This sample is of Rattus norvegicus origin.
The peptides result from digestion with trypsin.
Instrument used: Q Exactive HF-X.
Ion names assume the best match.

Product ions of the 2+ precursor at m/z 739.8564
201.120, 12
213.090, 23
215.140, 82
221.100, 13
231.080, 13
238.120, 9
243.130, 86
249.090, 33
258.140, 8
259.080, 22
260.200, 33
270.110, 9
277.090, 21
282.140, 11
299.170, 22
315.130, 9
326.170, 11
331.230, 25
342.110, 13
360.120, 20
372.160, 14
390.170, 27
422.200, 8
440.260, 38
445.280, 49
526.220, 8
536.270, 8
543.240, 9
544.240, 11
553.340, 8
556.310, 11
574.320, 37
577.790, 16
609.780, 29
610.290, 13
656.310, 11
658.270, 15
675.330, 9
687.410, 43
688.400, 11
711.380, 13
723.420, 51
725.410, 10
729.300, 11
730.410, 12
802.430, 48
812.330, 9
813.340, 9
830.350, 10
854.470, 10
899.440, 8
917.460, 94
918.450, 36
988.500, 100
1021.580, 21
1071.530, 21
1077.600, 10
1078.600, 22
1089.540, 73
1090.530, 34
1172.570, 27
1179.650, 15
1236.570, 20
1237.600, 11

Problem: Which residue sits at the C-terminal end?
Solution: Lysine [K].

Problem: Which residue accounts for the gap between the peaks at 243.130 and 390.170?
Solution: The gap equals 147.040 and corresponds to methionine (M) with oxidation, which has a residue mass of 147.035.

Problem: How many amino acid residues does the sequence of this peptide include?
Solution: Residue count: 13.

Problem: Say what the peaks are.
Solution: 260.200 (y2); 331.230 (y3); 445.280 (y4); 574.320 (y5); 687.410 (y6); 802.430 (y7); 917.460 (y8); 988.500 (y9); 1089.540 (y10); 1236.570 (y11); 243.130 (b2); 390.170 (b3); 556.310 (y5-H2O); 899.440 (y8-H2O); 1071.530 (y10-H2O); 536.270 (y10-H2O 2+); 609.780 (y11-H2O 2+); 610.290 (y11-NH3 2+); 326.170 (b3-CH4SO); 372.160 (b3-H2O); 544.240 (b5-H2O); 215.140 (a2); 231.080 (M[Oxidation]T-H2O internal); 249.090 (M[Oxidation]T internal); 299.170 (NAL internal); 315.130 (ENA internal)

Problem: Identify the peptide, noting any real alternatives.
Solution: LEM[Oxidation]TADDLENALK (99%)